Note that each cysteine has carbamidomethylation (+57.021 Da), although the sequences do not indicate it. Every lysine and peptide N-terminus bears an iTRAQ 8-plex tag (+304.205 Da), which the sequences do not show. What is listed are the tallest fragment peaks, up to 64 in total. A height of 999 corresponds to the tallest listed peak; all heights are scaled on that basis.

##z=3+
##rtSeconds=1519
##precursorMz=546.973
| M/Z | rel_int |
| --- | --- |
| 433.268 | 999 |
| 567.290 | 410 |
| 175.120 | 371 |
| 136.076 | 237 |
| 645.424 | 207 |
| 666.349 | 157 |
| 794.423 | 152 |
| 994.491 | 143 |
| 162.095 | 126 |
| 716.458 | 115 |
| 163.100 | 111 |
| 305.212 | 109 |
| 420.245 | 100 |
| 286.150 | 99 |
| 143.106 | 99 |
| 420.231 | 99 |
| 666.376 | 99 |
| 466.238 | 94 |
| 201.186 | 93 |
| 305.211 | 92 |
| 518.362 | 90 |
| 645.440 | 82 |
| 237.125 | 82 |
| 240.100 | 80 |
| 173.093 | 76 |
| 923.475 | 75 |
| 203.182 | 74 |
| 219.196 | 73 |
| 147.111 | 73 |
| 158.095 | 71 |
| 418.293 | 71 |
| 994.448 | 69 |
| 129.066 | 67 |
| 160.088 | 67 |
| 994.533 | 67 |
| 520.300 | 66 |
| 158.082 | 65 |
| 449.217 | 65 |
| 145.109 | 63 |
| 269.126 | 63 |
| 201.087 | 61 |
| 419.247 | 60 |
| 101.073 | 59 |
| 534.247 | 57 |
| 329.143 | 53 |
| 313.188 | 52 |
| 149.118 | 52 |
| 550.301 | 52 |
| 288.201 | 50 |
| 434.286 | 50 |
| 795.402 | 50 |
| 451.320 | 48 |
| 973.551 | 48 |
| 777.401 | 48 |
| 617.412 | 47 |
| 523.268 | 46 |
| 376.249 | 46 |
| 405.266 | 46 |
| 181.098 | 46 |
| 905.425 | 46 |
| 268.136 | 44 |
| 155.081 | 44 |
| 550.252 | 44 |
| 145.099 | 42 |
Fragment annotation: 175.120 y1, 466.238 y3, 567.290 y4, 666.349 y5, 794.423 y6, 923.475 y7, 994.491 y8, 433.268 b1, 645.424 b3, 716.458 b4, 973.551 b6, 158.095 y1-NH3, 286.150 y2-NH3, 449.217 y3-NH3, 550.252 y4-NH3, 777.401 y6-NH3, 518.362 a2, 173.093 internal AE-CO, 201.087 internal AE, 329.143 internal AEQ, 136.076 imm. Y, 305.211 intact tag
Best match: QLVAEQVTYQR
Reliability: 0.99
Molecular formula: C65[13C]7H119N20[15N]O22 | Monoisotopic mass: 1637.9044 Da | Backbone bonds with an ion: 8 of 10 | Neutral mass: 1637.897 Da | Stretches of unproven order: L2-V3, Y9-Q10

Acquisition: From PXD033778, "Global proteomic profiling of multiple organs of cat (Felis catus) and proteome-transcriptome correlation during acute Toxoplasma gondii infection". Taxon: Felis catus. Experimental condition: time: 7 days post-infection. Digestion: trypsin. These spectra were measured on TripleTOF 5600.